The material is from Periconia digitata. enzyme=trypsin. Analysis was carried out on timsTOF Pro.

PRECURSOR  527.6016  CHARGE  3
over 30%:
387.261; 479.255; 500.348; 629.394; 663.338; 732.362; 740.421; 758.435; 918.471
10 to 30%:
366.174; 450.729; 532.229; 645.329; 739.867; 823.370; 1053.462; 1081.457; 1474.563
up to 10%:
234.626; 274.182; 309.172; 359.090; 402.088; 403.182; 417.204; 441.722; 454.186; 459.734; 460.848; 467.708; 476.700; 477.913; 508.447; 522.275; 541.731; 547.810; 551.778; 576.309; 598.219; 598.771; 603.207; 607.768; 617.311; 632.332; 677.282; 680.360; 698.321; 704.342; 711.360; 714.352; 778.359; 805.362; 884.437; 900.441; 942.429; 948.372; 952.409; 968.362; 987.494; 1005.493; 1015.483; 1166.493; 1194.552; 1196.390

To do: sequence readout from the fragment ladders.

Precursor (3+) at m/z 527.6016: neutral mass 1579.783 Da.

y ions, from the C-terminus, starting at water plus a proton (19.018):
y2 274.182: +255.164 = perhaps R + V (order unknown)
y3 387.261: +113.079 = L/I
y4 500.348: +113.087 = L/I
y5 629.394: +129.046 = E
y6 758.435: +129.041 = E
y7 918.471: +160.036 = C(+57.02)
y8 1005.493: +87.022 = S
Delta mass, final y ion to intact peptide (MH+): 575.30 = an open gap

Reading the b ions from the N-terminus, with a proton (1.007) as the start:
b? 366.174: +365.167 = an open gap
b? 479.255: +113.081 = L/I
b? 576.309: +97.054 = P
b? 663.338: +87.029 = S
b? 823.370: +160.032 = C(+57.02)
b? 952.409: +129.039 = E
b? 1081.457: +129.048 = E
b? 1194.552: +113.095 = L/I
Taking water and the last b ion from MH+ leaves 368.23 = an open gap

Sequence with mass gaps: [gap 365.167]LPSC[Carbamidomethyl]EELL[gap 255.164]. Each L may be isoleucine.

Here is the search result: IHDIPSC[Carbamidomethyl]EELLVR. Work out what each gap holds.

365.167 Da is IHD, whose residues add up to 365.170.
255.164 Da is VR, whose residues add up to 255.170.
Its calculated mass is 1579.803 Da, and the precursor gives 1579.783.

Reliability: almost certain, 99%
Assignments:
- 274.18: y2
- 366.17: b3
- 387.26: y3
- 403.18: b7-H2O 2+
- 450.73: y7-H2O 2+
- 459.73: y7 2+
- 467.71: b8-H2O 2+
- 479.26: b4
- 500.35: y4
- 532.23: b9-H2O 2+
- 551.78: y9 2+
- 576.31: b5
- 603.21: internal PSC[Carbamidomethyl]EE
- 629.39: y5
- 645.33: b6-H2O
- 663.34: b6
- 740.42: y6-H2O
- 758.44: y6
- 805.36: b7-H2O
- 823.37: b7
- 900.44: y7-H2O
- 918.47: y7
- 952.41: b8
- 987.49: y8-H2O
- 1005.49: y8
- 1053.46: a9
- 1081.46: b9
- 1194.55: b10